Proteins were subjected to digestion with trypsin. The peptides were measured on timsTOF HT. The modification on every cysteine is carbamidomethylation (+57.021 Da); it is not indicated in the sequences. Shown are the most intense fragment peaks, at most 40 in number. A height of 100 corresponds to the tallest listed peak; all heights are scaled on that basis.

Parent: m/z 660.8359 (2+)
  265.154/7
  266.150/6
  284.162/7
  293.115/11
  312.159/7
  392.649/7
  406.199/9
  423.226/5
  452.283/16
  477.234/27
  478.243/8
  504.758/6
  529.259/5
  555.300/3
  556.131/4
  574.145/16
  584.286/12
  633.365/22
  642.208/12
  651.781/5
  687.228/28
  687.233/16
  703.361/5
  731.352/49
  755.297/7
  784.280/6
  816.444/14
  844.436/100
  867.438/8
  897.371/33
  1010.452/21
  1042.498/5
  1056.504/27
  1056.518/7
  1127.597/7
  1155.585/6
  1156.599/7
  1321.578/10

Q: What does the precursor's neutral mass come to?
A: 1319.657 Da; that is (m/z − 1.00728) times 2.

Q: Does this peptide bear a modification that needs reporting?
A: Negative.

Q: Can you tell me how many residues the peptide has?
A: It contains 11 residues.

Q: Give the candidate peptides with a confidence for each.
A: FEHGLFIPDVF 0.99

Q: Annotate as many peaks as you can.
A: 265.154 y2, 477.234 y4, 584.286 b5, 703.361 a6, 731.352 b6, 816.444 a7, 844.436 b7, 1056.518 b9, 1127.597 a10, 1155.585 b10

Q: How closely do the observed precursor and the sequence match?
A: From the calculated m/z, 660.8348, an error of +1.7 ppm follows.

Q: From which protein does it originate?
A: Baseplate (A0A6M4B767, Pseudomonas phage), residues 125 to 135.

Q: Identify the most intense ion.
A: The ion b7 accounts for m/z 844.436: the first 7 residues (FEHGLFI), charge 1+.